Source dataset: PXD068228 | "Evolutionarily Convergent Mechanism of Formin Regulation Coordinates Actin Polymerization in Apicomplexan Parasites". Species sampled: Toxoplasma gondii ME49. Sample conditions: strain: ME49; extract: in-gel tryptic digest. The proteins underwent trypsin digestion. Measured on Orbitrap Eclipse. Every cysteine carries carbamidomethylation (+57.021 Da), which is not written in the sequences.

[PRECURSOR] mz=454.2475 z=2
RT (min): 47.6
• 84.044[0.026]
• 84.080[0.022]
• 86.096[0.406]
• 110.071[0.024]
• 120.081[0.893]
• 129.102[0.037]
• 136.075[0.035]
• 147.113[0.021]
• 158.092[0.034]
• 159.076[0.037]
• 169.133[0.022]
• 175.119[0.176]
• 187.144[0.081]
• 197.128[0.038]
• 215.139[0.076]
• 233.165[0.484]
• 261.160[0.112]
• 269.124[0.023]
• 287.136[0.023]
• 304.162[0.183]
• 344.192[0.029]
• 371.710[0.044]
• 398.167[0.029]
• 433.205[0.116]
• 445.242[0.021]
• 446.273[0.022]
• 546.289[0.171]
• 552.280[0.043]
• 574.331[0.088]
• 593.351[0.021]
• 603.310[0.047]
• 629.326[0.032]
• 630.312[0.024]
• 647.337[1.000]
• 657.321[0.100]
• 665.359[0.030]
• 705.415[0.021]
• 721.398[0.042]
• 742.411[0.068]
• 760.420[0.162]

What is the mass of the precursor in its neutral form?
It is 906.480 Da, since (m/z − 1.00728) × 2 gives that value.

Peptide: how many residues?
Residue count: 7.

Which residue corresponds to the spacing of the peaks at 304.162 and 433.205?
Observed 129.043, residue mass 129.043, matched to glutamate (E).

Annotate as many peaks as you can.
{"175.12": "y1 +R", "304.16": "y2 +E", "433.21": "y3 +E", "546.29": "y4 +L", "647.34": "y5 +T", "760.42": "y6 +L", "261.16": "b2 +FL", "158.09": "y1-NH3", "287.14": "y2-NH3", "629.33": "y5-H2O", "630.31": "y5-NH3", "742.41": "y6-H2O", "371.71": "y6-H2O++", "233.17": "a2", "445.24": "precursor-H2O++", "187.14": "LT-CO internal", "197.13": "LT-H2O internal", "215.14": "LT internal", "84.04": "Imm-E-H2O", "86.10": "Imm-L/I", "120.08": "Imm-F"}

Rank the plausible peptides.
1) FLTLEER (prob. 0.99)

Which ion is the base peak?
For m/z 647.337, the assignment is y5: the last 5 residues (TLEER), charge 1+.

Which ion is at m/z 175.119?
Assignment for m/z 175.119: y1, i.e. the last residue (R), charge 1+.

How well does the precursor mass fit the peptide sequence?
m/z calculated: 454.2478. Resulting error: -0.7 ppm.